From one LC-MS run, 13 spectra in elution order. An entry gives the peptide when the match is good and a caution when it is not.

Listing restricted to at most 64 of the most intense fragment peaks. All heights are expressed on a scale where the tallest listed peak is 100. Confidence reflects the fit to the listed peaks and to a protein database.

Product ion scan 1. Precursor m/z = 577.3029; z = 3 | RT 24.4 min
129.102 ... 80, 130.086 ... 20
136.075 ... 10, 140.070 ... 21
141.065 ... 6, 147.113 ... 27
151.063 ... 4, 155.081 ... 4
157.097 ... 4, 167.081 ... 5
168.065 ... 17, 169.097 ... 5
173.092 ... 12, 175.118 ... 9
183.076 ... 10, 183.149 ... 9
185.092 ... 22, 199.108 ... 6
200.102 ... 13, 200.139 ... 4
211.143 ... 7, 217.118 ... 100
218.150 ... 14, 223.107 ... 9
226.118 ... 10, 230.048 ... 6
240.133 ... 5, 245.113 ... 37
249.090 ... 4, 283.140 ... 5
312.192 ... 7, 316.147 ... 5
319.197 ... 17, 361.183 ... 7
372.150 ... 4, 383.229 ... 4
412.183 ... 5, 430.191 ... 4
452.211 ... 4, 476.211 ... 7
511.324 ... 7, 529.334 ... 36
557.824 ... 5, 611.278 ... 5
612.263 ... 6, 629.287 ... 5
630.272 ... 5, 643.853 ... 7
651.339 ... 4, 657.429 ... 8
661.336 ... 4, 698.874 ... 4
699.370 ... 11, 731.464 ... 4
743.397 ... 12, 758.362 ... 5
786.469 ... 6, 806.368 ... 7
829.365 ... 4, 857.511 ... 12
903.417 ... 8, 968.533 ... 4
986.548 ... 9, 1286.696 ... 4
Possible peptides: {"TE(me)AQGDKEAEKPLTAK": "strong, 90%"}
Precursor error: -1.5 ppm
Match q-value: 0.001
Protein's organism: Treponema denticola
Measured neutral mass: 1728.887 Da
Fragment assignments:
129.10: y1-H2O
130.09: y1-NH3
147.11: y1
155.08: int TA-H2O
173.09: int TA
183.15: int PL-CO
200.10: int AQ
200.14: y2-H2O
211.14: int PL
217.12: a2
218.15: y2
245.11: b2
312.19: int PLT
316.15: b3
319.20: y3
372.15: int AQGD
383.23: int PLTA
430.19: int GDKE
511.32: y5-H2O
529.33: y5
557.82: y10++
643.85: y12++
657.43: y6
698.87: y13-H2O++
699.37: y13-NH3++
743.40: y14++
786.47: y7
857.51: y8
968.53: y9-H2O
986.55: y9
1286.70: y12

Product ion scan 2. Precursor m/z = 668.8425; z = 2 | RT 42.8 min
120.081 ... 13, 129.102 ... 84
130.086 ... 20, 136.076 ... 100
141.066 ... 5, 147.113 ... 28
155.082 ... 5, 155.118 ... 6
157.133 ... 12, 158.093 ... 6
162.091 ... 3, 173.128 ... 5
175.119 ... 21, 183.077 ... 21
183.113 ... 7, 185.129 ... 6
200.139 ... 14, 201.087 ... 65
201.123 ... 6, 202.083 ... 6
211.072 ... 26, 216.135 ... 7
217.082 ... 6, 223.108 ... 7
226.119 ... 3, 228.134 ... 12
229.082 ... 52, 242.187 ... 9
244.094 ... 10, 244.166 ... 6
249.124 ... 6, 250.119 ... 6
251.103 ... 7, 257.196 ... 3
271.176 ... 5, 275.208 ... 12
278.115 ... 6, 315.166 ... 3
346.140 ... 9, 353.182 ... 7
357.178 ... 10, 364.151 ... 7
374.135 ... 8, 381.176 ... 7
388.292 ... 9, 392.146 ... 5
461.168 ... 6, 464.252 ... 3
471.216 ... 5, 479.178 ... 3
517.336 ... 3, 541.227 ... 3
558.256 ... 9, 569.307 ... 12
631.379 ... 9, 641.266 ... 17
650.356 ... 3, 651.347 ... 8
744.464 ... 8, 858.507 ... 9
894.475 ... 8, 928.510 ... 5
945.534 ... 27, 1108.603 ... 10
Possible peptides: {"(+26)-DSYSNLNELKK": "moderate, 80%"}
Measured neutral mass: 1335.670 Da
Fragment assignments:
129.10: y1-H2O
130.09: y1-NH3
136.08: Imm-Y
147.11: y1
200.14: int NL-CO
201.09: a2
202.08: int SN
211.07: b2-H2O
223.11: int SY-CO
228.13: int NL
229.08: b2
242.19: int LK
244.09: int NE
251.10: int SY
257.20: y2-H2O
275.21: y2
315.17: int SNL
357.18: int LNE
364.15: a3
374.14: b3-H2O
388.29: y3
392.15: b3
461.17: b4-H2O
479.18: b4
517.34: y4
631.38: y5
744.46: y6
858.51: y7
928.51: y8-NH3
945.53: y8
1108.60: y9

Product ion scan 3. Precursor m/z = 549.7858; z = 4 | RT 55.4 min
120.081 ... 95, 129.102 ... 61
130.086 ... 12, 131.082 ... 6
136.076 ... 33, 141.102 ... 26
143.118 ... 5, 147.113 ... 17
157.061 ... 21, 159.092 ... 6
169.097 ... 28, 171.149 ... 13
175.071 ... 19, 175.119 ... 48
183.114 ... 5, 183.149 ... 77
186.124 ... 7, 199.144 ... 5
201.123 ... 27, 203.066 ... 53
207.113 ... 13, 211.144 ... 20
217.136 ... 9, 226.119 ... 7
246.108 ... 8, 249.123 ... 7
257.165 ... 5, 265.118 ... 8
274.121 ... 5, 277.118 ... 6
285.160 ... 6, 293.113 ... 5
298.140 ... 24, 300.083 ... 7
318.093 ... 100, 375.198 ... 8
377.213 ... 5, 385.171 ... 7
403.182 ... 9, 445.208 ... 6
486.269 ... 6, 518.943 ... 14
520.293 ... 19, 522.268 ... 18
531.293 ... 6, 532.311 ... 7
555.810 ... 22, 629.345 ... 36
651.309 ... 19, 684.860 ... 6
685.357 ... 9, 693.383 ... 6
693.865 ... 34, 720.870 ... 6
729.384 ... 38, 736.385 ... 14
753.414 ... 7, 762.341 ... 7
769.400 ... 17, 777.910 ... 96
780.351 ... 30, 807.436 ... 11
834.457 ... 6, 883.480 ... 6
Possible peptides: {"SDDIPLPAEFAGTKPNPNRR selected as M+1": "very strong, 99%"}
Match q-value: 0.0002
Protein's organism: Treponema denticola
Measured neutral mass: 2195.114 Da (M+1 peak)
Fragment assignments:
120.08: Imm-F
141.10: int PA-CO
169.10: int PA
175.07: a2
175.12: y1
183.15: int IP-CO
203.07: b2
211.14: int IP
249.12: int EF-CO
277.12: int EF
298.14: int PAE
300.08: b3-H2O
318.09: b3
377.21: y6++
445.21: int PAEF
518.94: y14+++
520.29: y9++
555.81: y10++
629.35: y11++
684.86: y12-H2O++
685.36: y12-NH3++
693.87: y12++
720.87: y13-NH3++
729.38: y13++
736.39: y6-NH3
753.41: y6
769.40: y14-NH3++
777.91: y14++
834.46: y15++

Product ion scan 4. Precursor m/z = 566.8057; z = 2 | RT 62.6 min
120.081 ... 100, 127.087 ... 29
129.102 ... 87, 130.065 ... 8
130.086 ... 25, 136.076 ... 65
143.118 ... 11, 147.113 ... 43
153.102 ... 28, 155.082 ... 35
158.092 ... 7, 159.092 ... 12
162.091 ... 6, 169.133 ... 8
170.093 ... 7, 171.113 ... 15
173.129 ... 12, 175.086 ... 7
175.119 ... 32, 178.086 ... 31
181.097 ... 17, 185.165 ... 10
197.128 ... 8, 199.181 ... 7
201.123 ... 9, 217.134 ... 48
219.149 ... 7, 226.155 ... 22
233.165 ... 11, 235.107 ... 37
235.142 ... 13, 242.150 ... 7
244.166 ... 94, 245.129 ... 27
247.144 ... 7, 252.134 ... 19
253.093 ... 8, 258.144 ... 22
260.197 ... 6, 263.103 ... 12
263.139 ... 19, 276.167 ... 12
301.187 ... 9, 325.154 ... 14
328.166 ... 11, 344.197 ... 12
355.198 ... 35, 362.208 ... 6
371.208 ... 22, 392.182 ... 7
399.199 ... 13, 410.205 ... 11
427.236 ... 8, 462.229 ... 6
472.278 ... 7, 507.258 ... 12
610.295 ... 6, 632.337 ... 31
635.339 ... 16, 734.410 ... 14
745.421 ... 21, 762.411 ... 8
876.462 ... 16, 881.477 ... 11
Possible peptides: {"(+26)-AGPFVYVEPK": "strong, 90%"}
Precursor error: +0.4 ppm
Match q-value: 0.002
Protein's organism: Treponema denticola
Measured neutral mass: 1131.597 Da
Fragment assignments:
120.08: Imm-F
127.09: a2
129.10: y1-H2O
130.09: y1-NH3
136.08: Imm-Y
147.11: y1
155.08: b2
226.16: y2-H2O
244.17: y2
252.13: b3
344.20: int PFV
355.20: y3-H2O
362.21: int VYV
371.21: a4
392.18: int YVE
399.20: b4
410.21: int FVY
472.28: y4
507.26: int PFVY
635.34: y5
734.41: y6
881.48: y7

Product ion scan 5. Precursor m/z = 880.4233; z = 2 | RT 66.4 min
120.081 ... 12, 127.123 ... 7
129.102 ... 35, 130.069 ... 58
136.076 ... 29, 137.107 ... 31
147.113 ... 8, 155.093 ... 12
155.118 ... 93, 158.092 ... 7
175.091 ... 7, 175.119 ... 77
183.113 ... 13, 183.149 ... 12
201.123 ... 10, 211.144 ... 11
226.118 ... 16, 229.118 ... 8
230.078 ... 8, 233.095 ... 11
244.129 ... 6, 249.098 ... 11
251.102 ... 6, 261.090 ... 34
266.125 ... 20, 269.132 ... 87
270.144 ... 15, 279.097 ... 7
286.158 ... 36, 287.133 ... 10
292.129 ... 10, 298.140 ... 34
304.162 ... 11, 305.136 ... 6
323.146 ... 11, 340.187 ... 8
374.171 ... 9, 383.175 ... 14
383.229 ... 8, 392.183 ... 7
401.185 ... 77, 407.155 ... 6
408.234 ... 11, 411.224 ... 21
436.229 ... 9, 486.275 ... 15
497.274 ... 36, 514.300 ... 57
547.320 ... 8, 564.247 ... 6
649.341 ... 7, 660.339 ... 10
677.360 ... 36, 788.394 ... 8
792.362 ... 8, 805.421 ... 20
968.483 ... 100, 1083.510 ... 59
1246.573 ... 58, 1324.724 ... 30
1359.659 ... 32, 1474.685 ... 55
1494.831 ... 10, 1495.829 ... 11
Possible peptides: {"(+26)-MKDLYDYQYPIER": "moderate, 75%"}
Measured neutral mass: 1758.832 Da
Fragment assignments:
130.07: a1
136.08: Imm-Y
158.09: y1-NH3
175.12: y1
183.15: int PI-CO
201.12: int DL-CO
211.14: int PI
229.12: int DL
244.13: int KD
251.10: int YD-CO
269.13: b2-NH3
279.10: int YD
286.16: b2
287.13: y2-NH3
292.13: int YQ
304.16: y2
340.19: int PIE
383.18: b3-H2O
392.18: int DLY
401.19: b3
407.16: int DYQ
497.27: y4-NH3
514.30: y4
660.34: y5-NH3
677.36: y5
788.39: y6-NH3
792.36: b6
805.42: y6
968.48: y7
1083.51: y8
1246.57: y9
1359.66: y10
1474.69: y11

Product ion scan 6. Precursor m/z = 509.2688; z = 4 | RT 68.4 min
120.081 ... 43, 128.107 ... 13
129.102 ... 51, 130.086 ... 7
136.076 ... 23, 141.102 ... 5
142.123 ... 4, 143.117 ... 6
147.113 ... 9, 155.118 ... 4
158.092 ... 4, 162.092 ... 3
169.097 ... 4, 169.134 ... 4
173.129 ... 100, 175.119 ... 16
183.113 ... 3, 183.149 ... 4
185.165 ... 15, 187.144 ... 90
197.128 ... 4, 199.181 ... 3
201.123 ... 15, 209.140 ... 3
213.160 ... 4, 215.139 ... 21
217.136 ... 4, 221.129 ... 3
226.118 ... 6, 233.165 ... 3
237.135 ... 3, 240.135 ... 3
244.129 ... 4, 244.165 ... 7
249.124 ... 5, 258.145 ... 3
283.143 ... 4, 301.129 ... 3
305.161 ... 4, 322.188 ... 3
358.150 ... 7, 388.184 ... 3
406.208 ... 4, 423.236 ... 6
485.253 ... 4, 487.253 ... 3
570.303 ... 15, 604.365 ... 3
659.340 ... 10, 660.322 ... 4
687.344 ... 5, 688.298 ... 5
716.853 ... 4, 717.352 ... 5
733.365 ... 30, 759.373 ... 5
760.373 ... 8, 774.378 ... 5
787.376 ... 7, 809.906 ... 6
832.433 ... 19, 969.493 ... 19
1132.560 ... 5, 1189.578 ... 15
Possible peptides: {"TVTIVSDKGYHVYFTFR selected as M+1": "very strong, 99%"}
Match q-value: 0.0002
Protein's organism: Treponema denticola
Measured neutral mass: 2033.046 Da (M+1 peak)
Fragment assignments:
120.08: Imm-F
136.08: Imm-Y
158.09: y1-NH3
173.13: a2
175.12: y1
183.11: b2-H2O
185.17: int IV-CO
187.14: int TI-CO
197.13: int TI-H2O
201.12: b2
209.14: int HV-CO
213.16: int IV
215.14: int TI
221.13: int FT-CO
237.14: int HV
244.13: int DK
249.12: int FT
301.13: int YH
305.16: y2-NH3
322.19: y2
358.15: int GYH
388.18: int SDKG
406.21: y3-NH3
423.24: y3
485.25: y7++
570.30: y4
659.34: y10++
716.85: y11++
717.35: y11++ iso1
733.37: y5
760.37: y12++
809.91: y13++
832.43: y6
969.49: y7
1132.56: y8
1189.58: y9

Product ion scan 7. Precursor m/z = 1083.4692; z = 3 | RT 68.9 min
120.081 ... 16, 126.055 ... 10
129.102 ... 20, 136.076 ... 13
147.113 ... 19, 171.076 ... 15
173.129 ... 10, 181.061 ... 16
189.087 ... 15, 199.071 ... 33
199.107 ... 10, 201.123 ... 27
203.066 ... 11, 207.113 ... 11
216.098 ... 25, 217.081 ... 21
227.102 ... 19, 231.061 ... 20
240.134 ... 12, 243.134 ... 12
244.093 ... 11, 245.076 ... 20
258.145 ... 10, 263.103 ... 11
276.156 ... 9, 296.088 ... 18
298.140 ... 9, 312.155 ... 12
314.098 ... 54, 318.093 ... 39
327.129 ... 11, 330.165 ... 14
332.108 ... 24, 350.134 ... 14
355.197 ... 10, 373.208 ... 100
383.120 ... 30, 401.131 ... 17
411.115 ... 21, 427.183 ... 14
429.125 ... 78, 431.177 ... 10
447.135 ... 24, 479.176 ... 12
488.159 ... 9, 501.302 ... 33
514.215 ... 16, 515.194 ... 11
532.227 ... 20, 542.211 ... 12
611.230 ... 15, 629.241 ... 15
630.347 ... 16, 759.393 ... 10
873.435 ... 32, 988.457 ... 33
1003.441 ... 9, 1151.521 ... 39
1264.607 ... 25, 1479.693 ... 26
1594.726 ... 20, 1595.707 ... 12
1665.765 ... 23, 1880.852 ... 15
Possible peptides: {"ESDDLSFDESLESQADSQLYDNEEKPEK selected as M+1": "very strong, 99%"}
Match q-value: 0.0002
Protein's organism: Treponema denticola
Measured neutral mass: 3247.386 Da (M+1 peak)
Fragment assignments:
120.08: Imm-F
129.10: y1-H2O
136.08: Imm-Y
147.11: y1
173.13: int LS-CO
189.09: a2
199.07: b2-H2O
199.11: int PE-CO
201.12: int LS
203.07: int SD
216.10: int SQ
217.08: b2
227.10: int PE
231.06: int DD
243.13: int LE
244.09: int NE
245.08: int DE
258.15: y2-H2O
263.10: int FD
276.16: y2
312.16: int ESL-H2O
314.10: b3-H2O
318.09: int SDD
330.17: int ESL
332.11: b3
350.13: int SFD
355.20: y3-H2O
373.21: y3
429.13: b4-H2O
431.18: int SDDL
447.14: b4
479.18: int SFDE
488.16: int DNEE
501.30: y4
542.21: b5-H2O
629.24: b6-H2O
630.35: y5
759.39: y6
873.44: y7
988.46: y8
1151.52: y9
1264.61: y10
1479.69: y12
1594.73: y13
1665.77: y14
1880.85: y16

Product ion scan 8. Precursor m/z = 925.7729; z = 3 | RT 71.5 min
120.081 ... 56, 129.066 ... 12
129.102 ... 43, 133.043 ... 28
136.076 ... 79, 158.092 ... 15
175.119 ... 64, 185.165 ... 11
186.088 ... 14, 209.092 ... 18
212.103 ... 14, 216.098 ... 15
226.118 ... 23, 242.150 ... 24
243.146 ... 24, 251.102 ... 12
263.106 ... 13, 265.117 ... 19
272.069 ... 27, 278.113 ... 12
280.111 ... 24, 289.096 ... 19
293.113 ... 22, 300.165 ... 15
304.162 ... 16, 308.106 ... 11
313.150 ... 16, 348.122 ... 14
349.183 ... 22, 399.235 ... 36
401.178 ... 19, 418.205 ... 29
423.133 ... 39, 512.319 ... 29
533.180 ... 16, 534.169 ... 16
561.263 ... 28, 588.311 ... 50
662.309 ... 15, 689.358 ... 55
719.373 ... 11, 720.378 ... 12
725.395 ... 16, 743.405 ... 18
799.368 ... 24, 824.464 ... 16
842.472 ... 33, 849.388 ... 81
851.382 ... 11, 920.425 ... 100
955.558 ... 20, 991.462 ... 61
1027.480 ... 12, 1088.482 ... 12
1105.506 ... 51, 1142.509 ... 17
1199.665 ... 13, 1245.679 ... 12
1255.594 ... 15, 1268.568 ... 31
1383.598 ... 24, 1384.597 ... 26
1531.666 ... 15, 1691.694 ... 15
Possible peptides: {"NKGVIGSSVIQC(cam)FDYNAAC(cam)TGLNER selected as M+2": "strong, 95%"}
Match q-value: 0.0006
Protein's organism: Treponema denticola
Measured neutral mass: 2774.297 Da (M+2 peak)
Fragment assignments:
120.08: Imm-F
133.04: Imm-C(cam)
136.08: Imm-Y
158.09: y1-NH3
175.12: y1
186.09: int NA
226.12: b2-NH3
242.15: int IQ
243.15: b2
278.11: int YN
280.11: int C(cam)F-CO
289.10: int QC(cam)
300.17: b3
304.16: y2
308.11: int C(cam)F
399.24: b4
401.18: y3-NH3
418.21: y3
423.13: int C(cam)FD
512.32: b5
588.31: y5
689.36: y6
725.40: b8-H2O
743.41: b8
824.46: b9-H2O
842.47: b9
849.39: y7
920.43: y8
955.56: b10
991.46: y9
1088.48: y10-NH3
1105.51: y10
1268.57: y11
1383.60: y12
1384.60: y12 iso1

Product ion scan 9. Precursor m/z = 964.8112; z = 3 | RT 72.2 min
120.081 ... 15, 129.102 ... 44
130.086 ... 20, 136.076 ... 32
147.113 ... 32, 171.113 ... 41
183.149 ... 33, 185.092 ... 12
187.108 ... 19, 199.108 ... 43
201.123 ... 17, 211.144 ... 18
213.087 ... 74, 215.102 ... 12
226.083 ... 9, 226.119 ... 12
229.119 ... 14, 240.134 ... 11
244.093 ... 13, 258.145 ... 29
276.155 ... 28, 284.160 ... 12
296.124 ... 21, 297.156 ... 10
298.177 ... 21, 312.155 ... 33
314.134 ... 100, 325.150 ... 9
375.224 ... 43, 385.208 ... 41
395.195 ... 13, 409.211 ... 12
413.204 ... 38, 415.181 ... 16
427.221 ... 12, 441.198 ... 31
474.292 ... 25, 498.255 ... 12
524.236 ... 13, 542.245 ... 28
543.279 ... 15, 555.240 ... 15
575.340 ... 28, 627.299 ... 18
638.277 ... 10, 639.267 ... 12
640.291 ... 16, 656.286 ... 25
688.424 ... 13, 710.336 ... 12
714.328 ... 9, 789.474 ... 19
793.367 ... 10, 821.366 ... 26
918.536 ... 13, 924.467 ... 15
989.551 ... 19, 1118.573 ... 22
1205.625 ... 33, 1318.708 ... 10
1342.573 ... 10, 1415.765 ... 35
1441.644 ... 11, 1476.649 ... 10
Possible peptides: {"TPDVENPTTDKDYPLSEAETLTVVEK selected as M+1": "very strong, 99%"}
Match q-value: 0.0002
Protein's organism: Treponema denticola
Measured neutral mass: 2891.412 Da (M+1 peak)
Fragment assignments:
129.10: y1-H2O
130.09: y1-NH3
136.08: Imm-Y
147.11: y1
171.11: a2
183.15: int PL-CO
185.09: int PD-CO
187.11: int DV-CO
199.11: b2
201.12: int LS
211.14: int PL
213.09: int PD
215.10: int DV
226.08: int EN-H2O
229.12: int VE
244.09: int EN
258.15: y2-H2O
276.16: y2
296.12: b3-H2O
298.18: int PLS
312.16: int PDV
314.13: b3
375.22: y3
385.21: a4
395.20: b4-H2O
413.20: b4
415.18: int PTTD
427.22: int PLSE
441.20: int PDVE
474.29: y4
498.26: int PLSEA
524.24: b5-H2O
542.25: b5
543.28: int PTTDK
555.24: int PDVEN
575.34: y5
627.30: int PLSEAE
638.28: b6-H2O
639.27: b6-NH3
656.29: b6
688.42: y6
789.47: y7
989.55: y9
1205.63: y11
1318.71: y12
1415.77: y13
1476.65: b13

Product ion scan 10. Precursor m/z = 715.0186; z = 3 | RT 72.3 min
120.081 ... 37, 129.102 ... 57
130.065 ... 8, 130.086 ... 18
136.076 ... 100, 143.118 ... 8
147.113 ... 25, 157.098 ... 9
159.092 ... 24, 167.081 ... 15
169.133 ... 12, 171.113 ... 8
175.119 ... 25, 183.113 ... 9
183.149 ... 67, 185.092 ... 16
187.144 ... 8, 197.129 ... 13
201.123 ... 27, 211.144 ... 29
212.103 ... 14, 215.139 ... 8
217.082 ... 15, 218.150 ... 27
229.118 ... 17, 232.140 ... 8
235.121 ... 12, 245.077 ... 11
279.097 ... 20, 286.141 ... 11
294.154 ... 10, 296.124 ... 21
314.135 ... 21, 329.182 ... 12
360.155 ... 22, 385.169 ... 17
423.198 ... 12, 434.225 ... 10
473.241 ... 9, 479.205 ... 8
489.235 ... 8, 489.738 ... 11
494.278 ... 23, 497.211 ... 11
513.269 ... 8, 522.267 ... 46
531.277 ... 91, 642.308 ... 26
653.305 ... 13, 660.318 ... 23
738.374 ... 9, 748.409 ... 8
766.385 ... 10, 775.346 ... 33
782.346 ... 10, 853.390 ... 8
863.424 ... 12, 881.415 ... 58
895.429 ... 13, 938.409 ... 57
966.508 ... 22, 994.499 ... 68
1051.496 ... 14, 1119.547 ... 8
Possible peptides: {"VEGVHPFDLPIYDEPSEAK selected as M+1": "very strong, 99%"}
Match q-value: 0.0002
Protein's organism: Treponema denticola
Measured neutral mass: 2142.034 Da (M+1 peak)
Fragment assignments:
120.08: Imm-F
129.10: y1-H2O
130.09: y1-NH3
136.08: Imm-Y
147.11: y1
157.10: int GV
167.08: int PS-H2O
183.15: int LP-CO
185.09: int PS
201.12: a2
211.14: int LP
217.08: int SE
218.15: y2
229.12: b2
235.12: int HP
245.08: int DE
279.10: int YD
286.14: b3
294.15: int GVH
296.12: int EPS-H2O
314.14: int EPS
329.18: y3-H2O
360.16: int PFD
385.17: int PSEA
423.20: int EGVH
434.23: y4
473.24: int PFDL
489.24: int PIYD
497.21: int HPFD
513.27: y5-H2O
522.27: b5
531.28: y5
642.31: y6-H2O
660.32: y6
766.39: b7
775.35: y7
881.42: b8
938.41: y8
966.51: a9
994.50: b9
1051.50: y9

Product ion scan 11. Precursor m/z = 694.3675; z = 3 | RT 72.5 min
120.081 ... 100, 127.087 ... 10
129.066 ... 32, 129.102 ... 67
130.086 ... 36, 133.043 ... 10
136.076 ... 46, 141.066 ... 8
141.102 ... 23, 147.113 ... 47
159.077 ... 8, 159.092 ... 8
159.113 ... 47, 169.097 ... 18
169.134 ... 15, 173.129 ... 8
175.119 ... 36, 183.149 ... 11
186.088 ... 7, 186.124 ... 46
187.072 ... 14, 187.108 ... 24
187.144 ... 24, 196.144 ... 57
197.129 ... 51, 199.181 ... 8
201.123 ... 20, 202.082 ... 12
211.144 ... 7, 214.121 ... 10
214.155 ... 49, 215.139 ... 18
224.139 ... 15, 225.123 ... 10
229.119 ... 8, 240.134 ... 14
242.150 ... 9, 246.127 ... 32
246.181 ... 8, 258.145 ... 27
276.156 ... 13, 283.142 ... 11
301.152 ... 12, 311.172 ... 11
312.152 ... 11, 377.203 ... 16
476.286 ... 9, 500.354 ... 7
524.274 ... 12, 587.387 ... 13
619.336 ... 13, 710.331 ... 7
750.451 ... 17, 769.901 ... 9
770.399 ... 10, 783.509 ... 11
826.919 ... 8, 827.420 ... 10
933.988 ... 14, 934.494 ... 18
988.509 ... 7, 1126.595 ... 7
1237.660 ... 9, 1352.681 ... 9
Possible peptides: {"NVEENRIVFNDYSIIVR selected as M+1": "moderate, 70%"}
Measured neutral mass: 2080.081 Da (M+1 peak)
Fragment assignments:
120.08: Imm-F
136.08: Imm-Y
175.12: y1
186.12: a2
214.12: b2
500.35: y4
587.39: y5
750.45: y6
933.99: y15++
934.49: y15++ iso1
1126.60: y9

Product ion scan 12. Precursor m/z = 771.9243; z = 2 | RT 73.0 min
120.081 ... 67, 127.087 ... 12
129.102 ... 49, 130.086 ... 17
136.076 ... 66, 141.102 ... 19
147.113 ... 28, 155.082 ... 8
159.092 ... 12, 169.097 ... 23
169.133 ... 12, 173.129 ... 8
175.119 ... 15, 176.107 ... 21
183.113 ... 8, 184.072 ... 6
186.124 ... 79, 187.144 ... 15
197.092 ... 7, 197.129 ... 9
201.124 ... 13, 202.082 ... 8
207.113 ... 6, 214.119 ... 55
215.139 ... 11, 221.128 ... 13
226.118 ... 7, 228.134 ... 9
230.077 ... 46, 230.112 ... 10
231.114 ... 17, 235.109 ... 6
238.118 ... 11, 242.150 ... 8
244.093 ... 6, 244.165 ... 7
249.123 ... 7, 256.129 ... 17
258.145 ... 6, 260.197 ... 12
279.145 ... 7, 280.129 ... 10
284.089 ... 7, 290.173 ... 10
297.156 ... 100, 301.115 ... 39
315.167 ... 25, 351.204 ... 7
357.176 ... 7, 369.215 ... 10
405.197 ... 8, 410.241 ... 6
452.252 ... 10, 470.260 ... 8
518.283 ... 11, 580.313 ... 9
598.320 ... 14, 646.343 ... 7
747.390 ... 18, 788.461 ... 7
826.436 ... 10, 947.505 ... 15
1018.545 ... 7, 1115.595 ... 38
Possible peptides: {"NVTLPASLTQIDE(me)K": "moderate, 75%", "NVTLPASLTQID(me)EK": "very weak, 15%"}
Localization is not certain.
Protein's organism: Treponema denticola
Measured neutral mass: 1541.834 Da
Fragment assignments for the first candidate:
129.10: y1-H2O
130.09: y1-NH3
147.11: y1
186.12: a2
197.09: b2-NH3
214.12: b2
238.12: int PAS-H2O
256.13: int PAS
290.17: y2
297.16: b3-H2O
315.17: b3
357.18: int QID
369.22: int LPAS
405.20: y3
410.24: b4-H2O
470.26: int PASLT
518.28: y4
598.32: int PASLTQ
646.34: y5
747.39: y6
947.51: y8
1018.55: y9
1115.60: y10

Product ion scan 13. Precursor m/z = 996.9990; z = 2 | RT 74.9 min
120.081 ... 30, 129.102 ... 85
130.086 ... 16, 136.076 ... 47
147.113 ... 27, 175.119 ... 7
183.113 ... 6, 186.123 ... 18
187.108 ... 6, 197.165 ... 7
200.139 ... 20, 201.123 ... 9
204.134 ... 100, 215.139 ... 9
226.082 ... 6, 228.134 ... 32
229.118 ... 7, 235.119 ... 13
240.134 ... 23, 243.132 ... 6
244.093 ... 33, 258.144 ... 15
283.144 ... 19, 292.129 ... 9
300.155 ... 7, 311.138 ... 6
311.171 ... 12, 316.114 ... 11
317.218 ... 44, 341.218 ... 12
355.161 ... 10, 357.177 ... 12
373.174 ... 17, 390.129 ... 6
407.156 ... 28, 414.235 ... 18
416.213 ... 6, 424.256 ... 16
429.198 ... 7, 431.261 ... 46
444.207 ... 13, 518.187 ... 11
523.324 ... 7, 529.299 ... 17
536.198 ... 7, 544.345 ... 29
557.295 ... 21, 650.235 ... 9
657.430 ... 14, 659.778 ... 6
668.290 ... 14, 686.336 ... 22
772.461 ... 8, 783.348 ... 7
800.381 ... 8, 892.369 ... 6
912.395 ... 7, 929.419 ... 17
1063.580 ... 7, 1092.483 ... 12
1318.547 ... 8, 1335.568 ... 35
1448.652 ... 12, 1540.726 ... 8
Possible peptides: {"KEDALENEYQDILNIGK selected as M+1": "very strong, 99%"}
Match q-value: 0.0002
Protein's organism: Treponema denticola
Measured neutral mass: 1991.983 Da (M+1 peak)
Fragment assignments:
129.10: y1-H2O
130.09: y1-NH3
136.08: Imm-Y
147.11: y1
186.12: y2-H2O
187.11: y2-NH3
200.14: int LN-CO
201.12: int DI-CO
204.13: y2
215.14: int LE-CO
226.08: int EN-H2O
228.13: int LN
229.12: int DI
240.13: b2-H2O
243.13: int LE
244.09: int EN
258.14: b2
292.13: int YQ
300.16: int DAL
316.11: int EDA
317.22: y3
341.22: int ILN
355.16: b3-H2O
357.18: int LEN
373.17: b3
407.16: int NEY
414.24: y4-NH3
416.21: a4
429.20: int EDAL
431.26: y4
444.21: b4
529.30: a5
536.20: int ENEY
544.35: y5
557.30: b5
657.43: y6
659.78: b11-NH3++
668.29: b11++
686.34: b6
772.46: y7
783.35: b7-NH3
800.38: b7
912.40: b8-NH3
929.42: b8
1063.58: y9
1092.48: b9
1318.55: b11-NH3
1335.57: b11
1448.65: b12

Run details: Sample from Treponema denticola ATCC 35405. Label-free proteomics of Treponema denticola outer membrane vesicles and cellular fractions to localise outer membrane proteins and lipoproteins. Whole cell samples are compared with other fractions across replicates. SDS-PAGE for 6 min, in-gel trypsin digestion, Orbitrap (Q Exactive) LC-MS/MS, label-free quantification with MaxQuant. Sample conditions: strain: ATCC 35405. Cleavage enzyme: trypsin. Spectrometer: Q Exactive.